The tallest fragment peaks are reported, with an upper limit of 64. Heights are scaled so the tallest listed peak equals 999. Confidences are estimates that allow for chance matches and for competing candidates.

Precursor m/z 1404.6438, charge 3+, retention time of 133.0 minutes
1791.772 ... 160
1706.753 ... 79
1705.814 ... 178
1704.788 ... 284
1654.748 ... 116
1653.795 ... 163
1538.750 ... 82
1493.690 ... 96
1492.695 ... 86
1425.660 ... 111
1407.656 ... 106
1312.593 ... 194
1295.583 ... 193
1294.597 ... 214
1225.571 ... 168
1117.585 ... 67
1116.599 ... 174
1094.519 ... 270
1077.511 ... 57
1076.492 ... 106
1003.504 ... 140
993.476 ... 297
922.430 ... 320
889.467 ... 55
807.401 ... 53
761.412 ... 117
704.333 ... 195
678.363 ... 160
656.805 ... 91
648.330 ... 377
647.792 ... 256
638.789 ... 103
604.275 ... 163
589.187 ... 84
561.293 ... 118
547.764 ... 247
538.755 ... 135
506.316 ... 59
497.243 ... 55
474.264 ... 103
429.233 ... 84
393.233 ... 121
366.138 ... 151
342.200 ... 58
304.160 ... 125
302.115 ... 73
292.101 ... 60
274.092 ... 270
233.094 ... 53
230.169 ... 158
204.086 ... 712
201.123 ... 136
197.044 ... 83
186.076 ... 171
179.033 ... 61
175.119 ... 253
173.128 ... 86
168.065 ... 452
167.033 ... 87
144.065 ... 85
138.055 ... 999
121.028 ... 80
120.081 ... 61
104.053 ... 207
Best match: [TMT6plex]-YLGDEDATMSILDISMMTGFSPDTC[Carbamidomethyl]DLNQLSSGIER 0.99
PTMs: a TMT 6/10/11-plex tag on the N-terminus and carbamidomethylation on C25
Theoretical neutral mass: 4210.9258 Da
Precursor error: -3.8 ppm
Matched intensity: 50%
Cleavages seen: 23 of 35
Source protein: Complement C3 (C3, A0A8C0NYP3)
Neutral mass: 4210.910 Da
Fragment annotation: imm M at 104.053; imm F at 120.081; internal SI-CO at 173.128; y1 at 175.119; internal SI at 201.123; tag ion at 230.169; internal TM at 233.094; y2 at 304.160; internal ILD at 342.200; b1 at 393.233; internal SILD at 429.233; y4 at 474.264; b2 at 506.316; y5 at 561.293; internal PDTC[Carbamidomethyl]D at 589.187; y6 at 648.330; b4 at 678.363; y7 at 761.412; b5 at 807.401; y8 at 889.467; b6 at 922.430; b7 at 993.476; y9 at 1003.504; b8-H2O at 1076.492; b8 at 1094.519; y10 at 1116.599; b9 at 1225.571; b10-H2O at 1294.597; b10 at 1312.593; b11-H2O at 1407.656; b11 at 1425.660; y13 at 1492.695; y13 13C at 1493.690; b12 at 1538.750; b13 at 1653.795; y15 at 1704.788

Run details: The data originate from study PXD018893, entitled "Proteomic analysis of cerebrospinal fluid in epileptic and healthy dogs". Derived from Canis lupus familiaris. Conditions of this sample: material: cerebrospinal fluid. Proteins were proteolysed with trypsin. Spectra from Q Exactive Plus.